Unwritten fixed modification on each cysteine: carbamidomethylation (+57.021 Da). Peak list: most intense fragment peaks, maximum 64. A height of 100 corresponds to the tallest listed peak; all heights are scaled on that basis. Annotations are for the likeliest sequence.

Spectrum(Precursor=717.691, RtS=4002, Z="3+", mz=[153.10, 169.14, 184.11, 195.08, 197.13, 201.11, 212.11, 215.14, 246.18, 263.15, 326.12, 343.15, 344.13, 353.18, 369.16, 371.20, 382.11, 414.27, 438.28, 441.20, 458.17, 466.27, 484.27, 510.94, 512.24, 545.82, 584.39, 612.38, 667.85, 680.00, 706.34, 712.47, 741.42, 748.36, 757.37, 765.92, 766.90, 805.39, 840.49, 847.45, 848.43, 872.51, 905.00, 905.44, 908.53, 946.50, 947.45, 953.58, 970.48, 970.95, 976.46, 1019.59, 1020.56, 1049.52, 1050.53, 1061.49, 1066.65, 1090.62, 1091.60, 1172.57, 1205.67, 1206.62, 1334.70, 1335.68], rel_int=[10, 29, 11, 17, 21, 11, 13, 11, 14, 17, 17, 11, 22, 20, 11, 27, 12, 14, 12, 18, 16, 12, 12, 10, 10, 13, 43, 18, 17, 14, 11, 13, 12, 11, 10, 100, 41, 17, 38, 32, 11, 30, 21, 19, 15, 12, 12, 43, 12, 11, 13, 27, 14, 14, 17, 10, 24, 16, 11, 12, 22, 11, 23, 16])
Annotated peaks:
- y2+ +VK, 246.18
- y5+ +PQL, 584.39
- y7+ +CK, 872.51
- y8+ +F, 1019.59
- y9+ +A, 1090.62
- y9++, 545.82
- y10+ +D, 1205.67
- y11+ +E, 1334.70
- y11++, 667.85
- y13++ +PV, 765.92
- y14++ +Y, 847.45
- y16++ +MD, 970.48
- b2+ +NP, 212.11
- b3+ +M, 343.15
- b4+ +D, 458.17
- b2-NH3+, 195.08
- b3-NH3+, 326.12
- a2+, 184.11
- internal-PMD, 344.13
- internal-PQLV, 438.28
- internal-PVED, 441.20
- internal-PVEDA, 512.24
Candidate: NPMDYPVEDAFCKPQLVK
Estimated probability: 0.99
Formula: C96H147N23O29S2
Explained intensity: 42%
Cleavages seen: 11 of 17
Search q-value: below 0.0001
Species: Homo sapiens
Stretches of unproven order: N1-P2, P6-V7, C12-K13, P14-L16, V17-K18

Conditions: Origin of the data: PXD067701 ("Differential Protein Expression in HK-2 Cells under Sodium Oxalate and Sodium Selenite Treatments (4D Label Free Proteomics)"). Organism(s): Homo sapiens. Sample details: strain: HK-2; material: cells; treatment: sodium oxalate. The proteins were cleaved with trypsin. Instrument = Q Exactive; fragmentation = HCD.